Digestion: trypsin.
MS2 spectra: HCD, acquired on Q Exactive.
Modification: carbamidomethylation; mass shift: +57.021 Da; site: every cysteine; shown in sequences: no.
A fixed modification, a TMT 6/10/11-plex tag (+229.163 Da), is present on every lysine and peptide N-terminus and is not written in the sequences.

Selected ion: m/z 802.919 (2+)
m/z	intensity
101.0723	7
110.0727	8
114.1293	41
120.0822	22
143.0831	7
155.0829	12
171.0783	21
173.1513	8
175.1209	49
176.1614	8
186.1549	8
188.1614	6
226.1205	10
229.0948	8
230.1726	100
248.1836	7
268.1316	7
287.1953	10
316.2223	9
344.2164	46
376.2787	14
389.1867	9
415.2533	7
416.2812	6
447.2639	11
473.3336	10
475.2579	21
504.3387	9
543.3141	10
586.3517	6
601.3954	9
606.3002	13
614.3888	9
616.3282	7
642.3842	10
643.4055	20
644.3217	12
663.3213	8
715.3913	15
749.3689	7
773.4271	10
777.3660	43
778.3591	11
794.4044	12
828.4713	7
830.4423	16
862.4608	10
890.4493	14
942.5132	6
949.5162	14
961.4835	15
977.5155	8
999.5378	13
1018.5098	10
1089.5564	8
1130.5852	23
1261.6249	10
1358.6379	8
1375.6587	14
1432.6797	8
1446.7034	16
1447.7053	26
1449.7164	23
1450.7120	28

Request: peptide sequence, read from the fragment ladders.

Since the precursor at m/z 802.919 has charge 2+, its neutral mass is 1603.823 Da.

y ions, from the C-terminus, starting at water plus a proton (19.018):
y1 175.1209: +156.1031 = R
y 715.3913: +540.2704 = an open gap
y 828.4713: +113.0800 = L/I
y 942.5132: +114.0419 = N
y 999.5378: +57.0246 = G
y 1130.5852: +131.0474 = M
y 1261.6249: +131.0397 = M
From the last y ion to the whole peptide (MH+): 343.21 = N with the terminal +229.16

b series from the N-terminal end, starting value H+ (1.007):
b1 344.2164: +343.2091 = N with the terminal +229.16
b2 475.2579: +131.0415 = M
b3 606.3002: +131.0423 = M
b4 663.3213: +57.0211 = G
b5 777.3660: +114.0447 = N
b6 890.4493: +113.0833 = L/I
b7 961.4835: +71.0342 = A
b8 1018.5098: +57.0263 = G
b9 1089.5564: +71.0466 = A

b 1089.5564 plus y 175.1209 differs from the neutral mass plus two protons by 341.16 = an open gap

Sequence with mass gaps: NMMGNLAGA{341.16}R. Each L may be isoleucine.

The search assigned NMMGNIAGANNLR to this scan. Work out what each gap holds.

341.16 Da is NNL, whose residues add up to 341.170.
Its calculated mass is 1603.813 Da, and the precursor gives 1603.823.

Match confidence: 99%
Fragment ions: 175.1209 (y(1)), 715.3913 (y(7)), 828.4713 (y(8)), 942.5132 (y(9)), 999.5378 (y(10)), 1130.5852 (y(11)), 1261.6249 (y(12)), 344.2164 (b(1)), 475.2579 (b(2)), 606.3002 (b(3)), 663.3213 (b(4)), 777.3660 (b(5)), 890.4493 (b(6)), 961.4835 (b(7)), 1018.5098 (b(8)), 1089.5564 (b(9)), 316.2223 (a(1)), 447.2639 (a(2)), 749.3689 (a(5)), 862.4608 (a(6)), 794.4044 (parent-NH3++), 230.1726 (tag ion)